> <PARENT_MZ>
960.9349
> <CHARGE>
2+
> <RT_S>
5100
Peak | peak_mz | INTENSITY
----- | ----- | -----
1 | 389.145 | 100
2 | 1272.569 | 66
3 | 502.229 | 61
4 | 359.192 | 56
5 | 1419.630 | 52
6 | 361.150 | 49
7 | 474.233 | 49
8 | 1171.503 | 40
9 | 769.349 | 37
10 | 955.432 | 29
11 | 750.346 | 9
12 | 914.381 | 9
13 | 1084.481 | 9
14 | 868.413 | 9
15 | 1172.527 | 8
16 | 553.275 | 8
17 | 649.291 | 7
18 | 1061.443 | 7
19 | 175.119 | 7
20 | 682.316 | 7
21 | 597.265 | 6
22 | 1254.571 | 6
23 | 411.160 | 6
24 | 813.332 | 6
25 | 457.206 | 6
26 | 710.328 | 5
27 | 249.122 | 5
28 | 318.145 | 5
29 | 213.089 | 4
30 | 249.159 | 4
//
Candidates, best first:
* (pyro)-QNYIFTSESVSEGHPDK (99%)
Molecular formula: C84H121N21O31
Error: +0.8 ppm
Bonds covered: 11 of 16
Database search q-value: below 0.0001
From protein: S-adenosylmethionine synthase (metK, Q5LLL2)
Organism: Ruegeria pomeroyi
Precursor neutral mass: 1919.855 Da
Ion assignments: [(213.089, "PD internal"), (249.122, "FT internal"), (359.192, "y3"), (361.150, "a3"), (389.145, "b3"), (411.160, "SEGH internal"), (474.233, "a4"), (502.229, "b4"), (553.275, "y5"), (649.291, "b5"), (682.316, "y6"), (710.328, "y13++"), (750.346, "b6"), (769.349, "y7"), (868.413, "y8"), (955.432, "y9"), (1084.481, "y10"), (1171.503, "y11"), (1254.571, "y12-H2O"), (1272.569, "y12"), (1419.630, "y13")]

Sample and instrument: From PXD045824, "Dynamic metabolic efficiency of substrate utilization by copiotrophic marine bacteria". The study covers Alteromonas macleodii and Ruegeria pomeroyi DSS-3. Recorded for this sample: strain: DSS-3; material: cells; medium: acetate. The enzyme used for digestion was trypsin. For these measurements the instrument was Orbitrap Fusion.